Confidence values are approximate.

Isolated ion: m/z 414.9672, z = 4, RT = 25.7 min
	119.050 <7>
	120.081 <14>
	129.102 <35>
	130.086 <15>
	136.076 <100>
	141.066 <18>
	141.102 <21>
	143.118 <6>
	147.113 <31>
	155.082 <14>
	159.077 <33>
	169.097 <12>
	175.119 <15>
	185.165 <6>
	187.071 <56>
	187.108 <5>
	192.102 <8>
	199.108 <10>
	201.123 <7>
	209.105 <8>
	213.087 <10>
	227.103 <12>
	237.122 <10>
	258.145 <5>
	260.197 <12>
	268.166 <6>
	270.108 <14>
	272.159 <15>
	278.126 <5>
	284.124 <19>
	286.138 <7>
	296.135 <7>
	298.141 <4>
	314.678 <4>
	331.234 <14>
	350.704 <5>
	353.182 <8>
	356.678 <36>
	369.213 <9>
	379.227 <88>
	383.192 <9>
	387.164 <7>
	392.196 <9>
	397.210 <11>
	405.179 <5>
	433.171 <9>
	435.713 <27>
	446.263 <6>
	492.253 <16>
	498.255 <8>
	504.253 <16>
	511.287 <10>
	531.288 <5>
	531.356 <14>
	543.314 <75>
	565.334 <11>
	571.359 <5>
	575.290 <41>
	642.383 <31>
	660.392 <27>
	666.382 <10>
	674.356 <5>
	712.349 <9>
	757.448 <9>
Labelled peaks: y1 = 175.12; y4 = 504.25; y5 = 575.29; y6 = 712.35; y6++ = 356.68; y7++ = 392.20; y8++ = 435.71; y9++ = 492.25; b5 = 511.29; b6 = 674.36; y7-H2O++ = 383.19; PDG internal = 270.11; LSA internal = 272.16; SAH-H2O internal = 278.13; SAH internal = 296.14; PDGY internal = 433.17; Imm-Y = 136.08
Likeliest peptide: KLPDGYLSAHANQSR, probability 0.99
PTMs: none
Formula: C71H113N23O23
Monoisotopic mass: 1655.8380 Da
Intensity explained: 32%
Backbone bonds with an ion: 8 of 14
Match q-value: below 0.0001
Source protein: Dipeptidase (MXAN_6589, Q1CY13)
Protein's organism: Myxococcus xanthus
Looks chimeric with: APESIAIK, 2+, precursor 414.75. Ions: y1 = 147.11; b2 = 169.10; y2 = 260.20; b3 = 298.14; y3 = 331.23; b5 = 498.26; y6 = 660.39; y7 = 757.45

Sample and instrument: The sample is from Myxococcus xanthus DK 1622. Experimental condition: strain: DK1622 derivative. Digestion was done with trypsin. Data were collected on Q Exactive.